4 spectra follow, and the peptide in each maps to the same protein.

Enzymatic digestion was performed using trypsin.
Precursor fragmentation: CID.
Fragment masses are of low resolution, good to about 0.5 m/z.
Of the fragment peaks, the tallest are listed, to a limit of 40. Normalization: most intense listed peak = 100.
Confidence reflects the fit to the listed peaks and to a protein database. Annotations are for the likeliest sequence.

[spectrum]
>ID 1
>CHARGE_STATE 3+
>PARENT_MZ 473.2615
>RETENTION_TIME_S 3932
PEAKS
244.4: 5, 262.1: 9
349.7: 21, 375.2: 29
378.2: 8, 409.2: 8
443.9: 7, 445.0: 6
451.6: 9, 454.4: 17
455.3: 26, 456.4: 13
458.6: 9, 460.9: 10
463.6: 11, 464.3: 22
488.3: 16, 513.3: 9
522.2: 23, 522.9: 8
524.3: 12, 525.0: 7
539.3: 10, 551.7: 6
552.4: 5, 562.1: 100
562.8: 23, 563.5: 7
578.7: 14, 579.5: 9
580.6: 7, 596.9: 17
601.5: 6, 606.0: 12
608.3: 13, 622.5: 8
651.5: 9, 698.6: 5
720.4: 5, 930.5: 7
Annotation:
- 262.1: y2
- 349.7: y6 2+
- 375.2: y3
- 378.2: y7 2+
- 409.2: b8 2+
- 443.9: y8 2+
- 488.3: y4
- 513.3: b10-H2O 2+
- 522.2: b10 2+
- 551.7: y10 2+
- 578.7: b11 2+
- 601.5: y5
- 608.3: y11 2+
- 622.5: b12 2+
- 698.6: y6
- 720.4: b7
- 930.5: b9
Rank 1: TTISEMGPLLLSR, almost certain

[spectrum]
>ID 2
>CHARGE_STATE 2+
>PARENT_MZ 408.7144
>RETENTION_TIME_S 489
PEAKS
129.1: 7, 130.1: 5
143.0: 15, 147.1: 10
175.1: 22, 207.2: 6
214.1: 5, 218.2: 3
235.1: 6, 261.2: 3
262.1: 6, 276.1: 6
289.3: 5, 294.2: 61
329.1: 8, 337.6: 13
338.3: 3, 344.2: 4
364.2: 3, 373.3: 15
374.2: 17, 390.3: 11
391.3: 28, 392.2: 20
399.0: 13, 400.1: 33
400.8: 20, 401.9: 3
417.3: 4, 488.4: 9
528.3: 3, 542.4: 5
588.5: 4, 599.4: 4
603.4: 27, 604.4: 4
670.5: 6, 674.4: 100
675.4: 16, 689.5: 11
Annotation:
- 129.1: y1-H2O
- 143.0: b2
- 147.1: y1
- 214.1: b3
- 218.2: y2
- 289.3: y3
- 329.1: b4
- 337.6: y7 2+
- 373.3: y8 2+
- 400.1: p-H2O 2+
- 417.3: y4
- 488.4: y5
- 528.3: b6
- 599.4: b7
- 603.4: y6
- 604.4: y6 isotope
- 674.4: y7
- 675.4: y7 isotope
Rank 1: AAADAQAAK, almost certain

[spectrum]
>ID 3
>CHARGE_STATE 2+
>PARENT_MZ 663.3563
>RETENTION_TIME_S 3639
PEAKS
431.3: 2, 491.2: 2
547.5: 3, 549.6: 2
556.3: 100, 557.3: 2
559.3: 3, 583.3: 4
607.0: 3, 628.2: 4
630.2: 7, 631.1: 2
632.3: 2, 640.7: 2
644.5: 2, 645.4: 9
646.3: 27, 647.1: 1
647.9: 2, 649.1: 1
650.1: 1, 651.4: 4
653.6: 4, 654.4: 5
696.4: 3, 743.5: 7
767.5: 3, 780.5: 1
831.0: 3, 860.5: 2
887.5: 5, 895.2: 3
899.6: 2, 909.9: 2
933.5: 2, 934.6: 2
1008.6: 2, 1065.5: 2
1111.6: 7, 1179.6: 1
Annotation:
- 431.3: y4
- 556.3: y11 2+
- 559.3: y5
- 583.3: b6
- 654.4: p-H2O 2+
- 696.4: b7
- 743.5: y7
- 767.5: b8
- 1008.6: b10
- 1065.5: b11
- 1111.6: y11
- 1179.6: b12
Rank 1: DVPDGVLAQLGNK, almost certain

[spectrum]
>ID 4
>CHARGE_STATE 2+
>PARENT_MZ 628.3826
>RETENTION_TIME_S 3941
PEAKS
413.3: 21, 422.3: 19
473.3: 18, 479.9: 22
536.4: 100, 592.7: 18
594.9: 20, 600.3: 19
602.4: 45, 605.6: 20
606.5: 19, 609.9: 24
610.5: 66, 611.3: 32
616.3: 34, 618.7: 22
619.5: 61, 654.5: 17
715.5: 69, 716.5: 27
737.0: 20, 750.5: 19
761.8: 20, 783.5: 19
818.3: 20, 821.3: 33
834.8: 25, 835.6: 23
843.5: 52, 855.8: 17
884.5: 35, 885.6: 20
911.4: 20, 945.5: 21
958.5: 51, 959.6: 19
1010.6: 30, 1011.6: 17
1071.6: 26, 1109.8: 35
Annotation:
- 413.3: b4
- 422.3: y7 2+
- 473.3: y4
- 479.9: y8 2+
- 536.4: y9 2+
- 602.4: y5
- 619.5: p-H2O 2+
- 654.5: b6
- 715.5: y6
- 716.5: y6 isotope
- 783.5: b7
- 843.5: y7
- 911.4: b8
- 958.5: y8
- 959.6: y8 isotope
- 1010.6: b9
- 1011.6: b9 isotope
- 1071.6: y9
- 1109.8: b10
Rank 1: ALLDKIEQVVK, almost certain

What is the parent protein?
Helicase HerA-like C-terminal domain-containing protein (SAMN02745229_01983, A0A1M5Z3N8, Butyrivibrio fibrisolvens).

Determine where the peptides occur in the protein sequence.
TTISEMGPLLLSR (112-124), ALLDKIEQVVK (280-290), DVPDGVLAQLGNK (308-320), AAADAQAAK (437-445).

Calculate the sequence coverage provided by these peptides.
Sequence coverage: 46/522 residues, 9%.